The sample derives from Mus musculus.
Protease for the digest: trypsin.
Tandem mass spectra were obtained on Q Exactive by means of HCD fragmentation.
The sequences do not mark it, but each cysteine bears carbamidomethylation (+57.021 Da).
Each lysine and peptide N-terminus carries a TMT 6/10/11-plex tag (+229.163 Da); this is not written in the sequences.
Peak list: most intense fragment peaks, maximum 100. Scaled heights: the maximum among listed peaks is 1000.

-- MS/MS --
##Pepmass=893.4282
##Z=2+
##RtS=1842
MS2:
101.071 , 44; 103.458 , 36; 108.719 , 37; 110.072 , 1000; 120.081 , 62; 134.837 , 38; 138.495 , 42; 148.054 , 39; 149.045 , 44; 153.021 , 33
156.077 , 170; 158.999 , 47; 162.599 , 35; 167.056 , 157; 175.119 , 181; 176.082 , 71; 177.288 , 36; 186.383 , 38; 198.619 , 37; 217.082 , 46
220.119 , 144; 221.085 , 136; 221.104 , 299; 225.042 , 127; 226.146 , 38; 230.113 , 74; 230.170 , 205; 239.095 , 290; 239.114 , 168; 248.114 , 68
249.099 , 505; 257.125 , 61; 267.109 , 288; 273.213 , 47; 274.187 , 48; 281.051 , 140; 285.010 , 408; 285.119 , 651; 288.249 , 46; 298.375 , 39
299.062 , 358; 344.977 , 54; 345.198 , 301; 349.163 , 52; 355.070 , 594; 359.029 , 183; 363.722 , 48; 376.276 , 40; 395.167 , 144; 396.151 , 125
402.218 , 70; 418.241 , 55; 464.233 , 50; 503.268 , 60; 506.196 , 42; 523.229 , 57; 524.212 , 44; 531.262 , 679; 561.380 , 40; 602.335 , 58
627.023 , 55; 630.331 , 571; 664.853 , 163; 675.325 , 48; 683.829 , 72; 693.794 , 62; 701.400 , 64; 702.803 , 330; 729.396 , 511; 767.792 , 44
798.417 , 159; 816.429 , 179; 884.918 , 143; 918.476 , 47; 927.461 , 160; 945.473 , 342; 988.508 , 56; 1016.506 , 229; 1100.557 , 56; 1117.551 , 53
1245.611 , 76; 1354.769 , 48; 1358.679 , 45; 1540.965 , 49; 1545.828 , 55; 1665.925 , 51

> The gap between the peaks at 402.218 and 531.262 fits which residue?
A gap of 129.044 fits glutamate (E), residue mass 129.043.

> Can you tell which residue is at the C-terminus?
It is glutamate (E).

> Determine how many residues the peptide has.
14 residues in total.

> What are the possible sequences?
* DGEVVSEATQQQHE - near certain

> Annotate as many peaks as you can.
101.07: imm Q
110.07: imm H
217.08: internal SE
230.11: internal TQ
230.17: tag ion
257.13: internal QQ
267.11: y2-H2O
285.12: y2
345.20: b1
395.17: y3-H2O
396.15: y3-NH3
402.22: b2
503.27: a3
523.23: y4-H2O
524.21: y4-NH3
531.26: b3
602.34: a4
630.33: b4
701.40: a5
729.40: b5
798.42: b6-H2O
816.43: b6
884.92: prec-NH3++
927.46: b7-H2O
945.47: b7
988.51: a8
1016.51: b8
1117.55: b9
1245.61: b10

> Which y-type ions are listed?
y2.

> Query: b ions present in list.
b1, b2, b3, b4, b5, b6, b7, b8, b9 and b10.

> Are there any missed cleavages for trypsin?
No site was missed.

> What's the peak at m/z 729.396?
m/z 729.396: b5, the first 5 residues (DGEVV), charge 1+.